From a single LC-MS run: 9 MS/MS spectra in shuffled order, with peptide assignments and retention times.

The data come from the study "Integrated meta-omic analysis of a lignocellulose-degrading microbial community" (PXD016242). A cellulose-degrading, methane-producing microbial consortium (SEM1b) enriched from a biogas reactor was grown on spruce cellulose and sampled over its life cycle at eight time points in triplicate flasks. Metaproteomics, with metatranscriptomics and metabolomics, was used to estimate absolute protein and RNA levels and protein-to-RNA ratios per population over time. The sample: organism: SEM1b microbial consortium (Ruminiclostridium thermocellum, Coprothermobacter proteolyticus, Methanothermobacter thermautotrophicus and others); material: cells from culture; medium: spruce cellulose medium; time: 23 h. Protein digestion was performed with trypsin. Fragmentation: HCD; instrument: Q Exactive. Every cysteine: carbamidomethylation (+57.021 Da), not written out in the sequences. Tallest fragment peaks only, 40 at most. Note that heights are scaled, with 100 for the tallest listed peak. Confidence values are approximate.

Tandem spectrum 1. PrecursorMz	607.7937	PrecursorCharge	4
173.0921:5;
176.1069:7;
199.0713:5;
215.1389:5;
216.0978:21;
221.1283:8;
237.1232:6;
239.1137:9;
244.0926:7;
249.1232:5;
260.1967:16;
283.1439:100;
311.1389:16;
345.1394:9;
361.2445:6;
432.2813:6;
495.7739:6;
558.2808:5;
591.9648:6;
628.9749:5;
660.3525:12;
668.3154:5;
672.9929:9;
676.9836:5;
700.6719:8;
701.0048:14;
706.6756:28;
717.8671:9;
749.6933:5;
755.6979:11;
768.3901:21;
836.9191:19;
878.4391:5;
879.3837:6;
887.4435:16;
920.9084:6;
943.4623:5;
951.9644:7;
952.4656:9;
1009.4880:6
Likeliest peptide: YFTNETHTDLTDRLCEATLK
ID confidence: very high, 99%
Ions assigned: y2 (260.1967); y3 (361.2445); y4 (432.2813); y8^2+ (495.7739); y11^2+ (660.3525); y12^2+ (717.8671); y13^2+ (768.3901); y14^2+ (836.9191); y14^3+ (558.2808); y15^2+ (887.4435); y15^3+ (591.9648); y16^2+ (951.9644); y17^3+ (672.9929); y18^3+ (706.6756); y19^3+ (755.6979); b2 (311.1389); y15-H2O^2+ (878.4391); a2 (283.1439); internal-AT (173.0921); internal-LT (215.1389); internal-TN (216.0978); internal-FT-CO (221.1283); internal-TH (239.1137); internal-NE (244.0926); internal-FT (249.1232); internal-TNE (345.1394); y16^2+ isotope (952.4656)
tR = 32.3 min

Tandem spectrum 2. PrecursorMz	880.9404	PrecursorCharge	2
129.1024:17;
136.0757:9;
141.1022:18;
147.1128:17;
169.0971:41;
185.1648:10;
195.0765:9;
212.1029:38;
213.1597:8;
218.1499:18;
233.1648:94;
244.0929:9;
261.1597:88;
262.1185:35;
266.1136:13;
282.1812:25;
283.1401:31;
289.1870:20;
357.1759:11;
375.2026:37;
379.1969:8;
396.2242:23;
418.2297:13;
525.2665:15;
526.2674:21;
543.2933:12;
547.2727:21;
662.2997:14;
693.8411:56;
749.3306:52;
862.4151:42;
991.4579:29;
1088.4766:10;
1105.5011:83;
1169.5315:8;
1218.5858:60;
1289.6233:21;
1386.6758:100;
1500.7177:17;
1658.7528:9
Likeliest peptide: IFNPALNELSDEEAAK
ID confidence: very high, 99%
Ions assigned: y1 (147.1128); y2 (218.1499); y3 (289.1870); y4 (418.2297); y5 (547.2727); y6 (662.2997); y7 (749.3306); y8 (862.4151); y9 (991.4579); y10 (1105.5011); y11 (1218.5858); y12 (1289.6233); y13 (1386.6758); y13^2+ (693.8411); y14 (1500.7177); b2 (261.1597); b3 (375.2026); b5 (543.2933); y1-H2O (129.1024); y10-NH3 (1088.4766); b5-NH3 (526.2674); a2 (233.1648); internal-PA-CO (141.1022); internal-PA (169.0971); internal-NP (212.1029); internal-NE (244.0929); internal-FN (262.1185); internal-PAL (282.1812); internal-NPA (283.1401); internal-LNE (357.1759); internal-NPAL (396.2242); internal-PALNE (525.2665)
tR = 39.2 min

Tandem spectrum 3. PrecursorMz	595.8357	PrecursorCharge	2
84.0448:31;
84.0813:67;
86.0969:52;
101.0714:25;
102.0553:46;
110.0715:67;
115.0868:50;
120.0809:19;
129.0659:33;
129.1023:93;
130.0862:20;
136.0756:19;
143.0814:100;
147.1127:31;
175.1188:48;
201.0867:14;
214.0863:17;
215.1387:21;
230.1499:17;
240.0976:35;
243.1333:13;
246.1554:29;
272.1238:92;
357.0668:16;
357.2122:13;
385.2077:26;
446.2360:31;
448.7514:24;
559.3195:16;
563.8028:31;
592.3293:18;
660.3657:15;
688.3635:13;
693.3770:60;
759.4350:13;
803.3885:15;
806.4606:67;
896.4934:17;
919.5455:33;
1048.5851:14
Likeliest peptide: AAEIITSETKK
ID confidence: very high, 99%
Ions assigned: y1 (147.1127); y5 (592.3293); y6 (693.3770); y7 (806.4606); y8 (919.5455); y9 (1048.5851); b2 (143.0814); b3 (272.1238); b4 (385.2077); y1-H2O (129.1023); y1-NH3 (130.0862); a2 (115.0868); a4 (357.2122); internal-AE (201.0867); internal-IT (215.1387); internal-TK (230.1499); internal-EI (243.1333); imm(E-H2O) (84.0448); imm(K-NH3) (84.0813); imm(L/I) (86.0969); imm(E) (102.0553)
tR = 14.1 min

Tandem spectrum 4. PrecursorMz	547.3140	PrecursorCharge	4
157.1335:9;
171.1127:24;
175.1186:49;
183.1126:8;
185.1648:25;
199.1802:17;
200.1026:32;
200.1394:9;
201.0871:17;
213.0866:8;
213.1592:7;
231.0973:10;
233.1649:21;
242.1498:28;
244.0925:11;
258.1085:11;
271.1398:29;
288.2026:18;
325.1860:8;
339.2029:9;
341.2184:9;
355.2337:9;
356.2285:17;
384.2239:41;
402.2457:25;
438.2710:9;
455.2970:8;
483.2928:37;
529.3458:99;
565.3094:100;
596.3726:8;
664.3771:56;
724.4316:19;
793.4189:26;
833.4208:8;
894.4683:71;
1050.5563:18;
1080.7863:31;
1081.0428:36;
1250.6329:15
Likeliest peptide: AGAALVIAGLVAEGVTEVYNIR
ID confidence: very high, 99%
Ions assigned: y1 (175.1186); y2 (288.2026); y3 (402.2457); y4 (565.3094); y5 (664.3771); y6 (793.4189); y7 (894.4683); y9 (1050.5563); y11 (1250.6329); b3 (200.1026); b4 (271.1398); b5 (384.2239); b6 (483.2928); b7 (596.3726); b9 (724.4316); a5 (356.2285); a6 (455.2970); internal-GL (171.1127); internal-LV-CO (185.1648); internal-AE (201.0871); internal-TE-H2O (213.0866); internal-LV (213.1592); internal-TE (231.0973); internal-IAG (242.1498); internal-AEG (258.1085); internal-VIAG (341.2184); internal-AALV (355.2337)
tR = 78.1 min

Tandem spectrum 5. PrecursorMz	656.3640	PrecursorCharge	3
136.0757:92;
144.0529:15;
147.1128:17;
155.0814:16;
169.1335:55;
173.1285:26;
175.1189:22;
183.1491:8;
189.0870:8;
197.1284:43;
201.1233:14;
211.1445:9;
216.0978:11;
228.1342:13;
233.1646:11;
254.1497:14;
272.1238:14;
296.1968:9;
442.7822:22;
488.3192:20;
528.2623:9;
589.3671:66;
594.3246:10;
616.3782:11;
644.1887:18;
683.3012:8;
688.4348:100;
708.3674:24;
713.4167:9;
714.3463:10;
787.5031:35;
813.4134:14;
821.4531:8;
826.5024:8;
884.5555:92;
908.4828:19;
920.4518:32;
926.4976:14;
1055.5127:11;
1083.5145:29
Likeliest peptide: GPVFKEDFYPVVTSLIR
ID confidence: very high, 99%
Ions assigned: y1 (175.1189); y4 (488.3192); y5 (589.3671); y6 (688.4348); y7 (787.5031); y8 (884.5555); y8^2+ (442.7822); b2 (155.0814); b3 (254.1497); b8 (920.4518); b9 (1083.5145); a9 (1055.5127); internal-PV-CO (169.1335); internal-VT-CO (173.1285); internal-TS (189.0870); internal-PV (197.1284); internal-VT (201.1233); internal-PVV (296.1968); imm(Y) (136.0757)
tR = 52.5 min

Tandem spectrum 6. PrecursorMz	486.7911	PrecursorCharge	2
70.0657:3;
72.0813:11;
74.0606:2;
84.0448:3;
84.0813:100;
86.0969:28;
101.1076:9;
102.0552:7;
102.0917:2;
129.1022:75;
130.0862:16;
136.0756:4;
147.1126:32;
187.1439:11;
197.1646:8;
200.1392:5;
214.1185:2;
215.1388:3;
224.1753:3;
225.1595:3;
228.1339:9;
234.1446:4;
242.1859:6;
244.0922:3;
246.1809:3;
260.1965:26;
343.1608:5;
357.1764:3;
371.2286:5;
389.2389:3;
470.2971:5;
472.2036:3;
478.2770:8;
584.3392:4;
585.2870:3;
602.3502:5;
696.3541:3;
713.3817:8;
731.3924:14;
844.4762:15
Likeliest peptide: KLENVELK
ID confidence: very high, 99%
Ions assigned: y1 (147.1126); y2 (260.1965); y3 (389.2389); y5 (602.3502); y6 (731.3924); y7 (844.4762); b2 (242.1859); b3 (371.2286); b5 (584.3392); b6 (713.3817); y1-H2O (129.1022); y1-NH3 (130.0862); y4-H2O (470.2971); b2-H2O (224.1753); b2-NH3 (225.1595); b6-NH3 (696.3541); a1 (101.1076); precursor-NH3^2+ (478.2770); internal-NV (214.1185); internal-EN (244.0922); internal-ENV (343.1608); internal-LEN (357.1764); internal-ENVE (472.2036); imm(V) (72.0813); imm(E-H2O) (84.0448); imm(K-NH3) (84.0813); imm(L/I) (86.0969); imm(E) (102.0552)
tR = 16.0 min

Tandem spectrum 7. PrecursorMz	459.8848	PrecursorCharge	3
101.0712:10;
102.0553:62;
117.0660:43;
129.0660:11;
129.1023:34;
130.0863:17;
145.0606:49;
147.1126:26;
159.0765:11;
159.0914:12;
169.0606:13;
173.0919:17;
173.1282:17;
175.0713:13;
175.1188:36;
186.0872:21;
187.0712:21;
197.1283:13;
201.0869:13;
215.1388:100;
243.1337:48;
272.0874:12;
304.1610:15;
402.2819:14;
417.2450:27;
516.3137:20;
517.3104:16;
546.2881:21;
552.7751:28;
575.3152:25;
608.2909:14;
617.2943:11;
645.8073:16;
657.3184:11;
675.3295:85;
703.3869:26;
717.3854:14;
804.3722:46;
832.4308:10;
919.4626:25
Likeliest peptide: SGEGQSEWDRVK
ID confidence: very high, 99%
Ions assigned: y1 (147.1126); y3 (402.2819); y4 (517.3104); y5 (703.3869); y6 (832.4308); y7 (919.4626); y9^2+ (552.7751); y10^2+ (617.2943); y11^2+ (645.8073); b2 (145.0606); y1-H2O (129.1023); y1-NH3 (130.0863); y10-H2O^2+ (608.2909); a2 (117.0660); imm(Q) (101.0712); imm(E) (102.0553); imm(W) (159.0914)
tR = 15.7 min

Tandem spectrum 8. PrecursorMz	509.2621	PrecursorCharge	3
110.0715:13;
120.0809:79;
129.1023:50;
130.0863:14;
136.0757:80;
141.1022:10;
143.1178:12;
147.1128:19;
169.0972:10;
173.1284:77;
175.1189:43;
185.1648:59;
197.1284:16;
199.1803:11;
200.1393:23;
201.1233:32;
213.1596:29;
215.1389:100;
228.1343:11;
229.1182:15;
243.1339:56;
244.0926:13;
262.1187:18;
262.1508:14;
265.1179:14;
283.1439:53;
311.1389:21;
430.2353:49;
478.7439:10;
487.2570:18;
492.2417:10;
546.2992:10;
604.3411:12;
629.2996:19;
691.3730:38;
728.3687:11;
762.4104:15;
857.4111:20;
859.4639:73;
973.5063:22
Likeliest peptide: LEYFNPASSVKDR
ID confidence: very high, 99%
Ions assigned: y1 (175.1189); y5 (604.3411); y6 (691.3730); y7 (762.4104); y8 (859.4639); y8^2+ (430.2353); y9 (973.5063); y9^2+ (487.2570); b2 (243.1339); y9-NH3^2+ (478.7439); a2 (215.1389); internal-PA-CO (141.1022); internal-PA (169.0972); internal-FN (262.1187); internal-YF-CO (283.1439); internal-YF (311.1389); imm(F) (120.0809); imm(Y) (136.0757)
tR = 25.9 min

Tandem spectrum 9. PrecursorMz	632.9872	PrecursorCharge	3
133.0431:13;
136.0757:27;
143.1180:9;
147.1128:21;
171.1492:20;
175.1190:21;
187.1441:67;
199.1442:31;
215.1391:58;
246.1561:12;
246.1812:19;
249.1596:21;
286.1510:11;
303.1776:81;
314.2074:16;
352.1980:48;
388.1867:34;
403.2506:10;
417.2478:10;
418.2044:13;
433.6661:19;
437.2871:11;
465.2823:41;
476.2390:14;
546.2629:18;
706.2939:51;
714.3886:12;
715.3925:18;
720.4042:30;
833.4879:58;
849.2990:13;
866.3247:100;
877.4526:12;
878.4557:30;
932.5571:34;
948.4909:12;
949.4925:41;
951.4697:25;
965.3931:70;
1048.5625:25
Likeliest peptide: ITHLPTGLVVCCQDQR
ID confidence: very high, 99%
Ions assigned: y1 (175.1190); y2 (303.1776); y3 (418.2044); y4 (546.2629); y5 (706.2939); y6 (866.3247); y6^2+ (433.6661); y7 (965.3931); b2 (215.1391); b3 (352.1980); b4 (465.2823); b7 (720.4042); b8 (833.4879); b8^2+ (417.2478); b9 (932.5571); y2-NH3 (286.1510); y6-NH3 (849.2990); a2 (187.1441); a4 (437.2871); internal-VV-CO (171.1492); internal-VV (199.1442); imm(C(cam)) (133.0431)
tR = 29.1 min